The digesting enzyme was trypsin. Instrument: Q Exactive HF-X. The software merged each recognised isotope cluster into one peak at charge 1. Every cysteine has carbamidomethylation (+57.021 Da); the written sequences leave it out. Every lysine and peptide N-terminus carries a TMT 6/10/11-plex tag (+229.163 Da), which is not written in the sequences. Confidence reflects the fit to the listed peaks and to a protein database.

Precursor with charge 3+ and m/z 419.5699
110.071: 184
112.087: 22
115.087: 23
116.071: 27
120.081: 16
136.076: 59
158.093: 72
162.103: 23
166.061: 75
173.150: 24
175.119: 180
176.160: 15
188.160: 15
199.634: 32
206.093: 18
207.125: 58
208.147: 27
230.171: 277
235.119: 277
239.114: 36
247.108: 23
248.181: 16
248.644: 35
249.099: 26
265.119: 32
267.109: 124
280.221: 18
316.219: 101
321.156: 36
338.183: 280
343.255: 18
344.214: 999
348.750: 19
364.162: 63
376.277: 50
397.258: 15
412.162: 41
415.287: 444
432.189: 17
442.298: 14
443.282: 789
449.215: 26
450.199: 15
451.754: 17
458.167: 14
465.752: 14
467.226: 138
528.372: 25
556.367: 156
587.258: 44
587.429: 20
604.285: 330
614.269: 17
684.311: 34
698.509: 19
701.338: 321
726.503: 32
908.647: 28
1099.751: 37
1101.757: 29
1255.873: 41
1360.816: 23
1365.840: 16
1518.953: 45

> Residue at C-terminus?
Arginine, symbol R.

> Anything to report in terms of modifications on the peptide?
No, nothing to report.

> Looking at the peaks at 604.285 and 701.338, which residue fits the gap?
The separation is 97.053, consistent with proline (P) at residue mass 97.053.

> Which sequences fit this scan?
NVIPHEYR (confidence 99%)

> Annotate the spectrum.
{"110.071": "Imm-H", "112.087": "Imm-R-NH3", "136.076": "Imm-Y", "158.093": "y1-NH3", "175.119": "y1", "207.125": "internal PH-CO", "230.171": "whole tag", "235.119": "internal PH", "239.114": "internal HE-CO", "249.099": "internal HE-H2O", "267.109": "internal HE", "316.219": "a1", "321.156": "y2-NH3", "338.183": "y2", "344.214": "b1", "364.162": "internal PHE", "415.287": "a2", "443.282": "b2", "449.215": "y3-H2O", "450.199": "y3-NH3", "451.754": "b6-NH3++", "467.226": "y3", "528.372": "a3", "556.367": "b3", "587.258": "y4-NH3", "604.285": "y4", "684.311": "y5-NH3", "701.338": "y5"}

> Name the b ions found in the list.
b1, b2 and b3.

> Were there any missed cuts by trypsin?
The peptide contains none.

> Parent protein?
Exonuclease 3'-5' domain-containing protein 2 (EXD2, Q9NVH0), residues 433 to 440.

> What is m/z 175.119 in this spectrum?
m/z 175.119 represents y1, namely the last residue (R), charge 1+.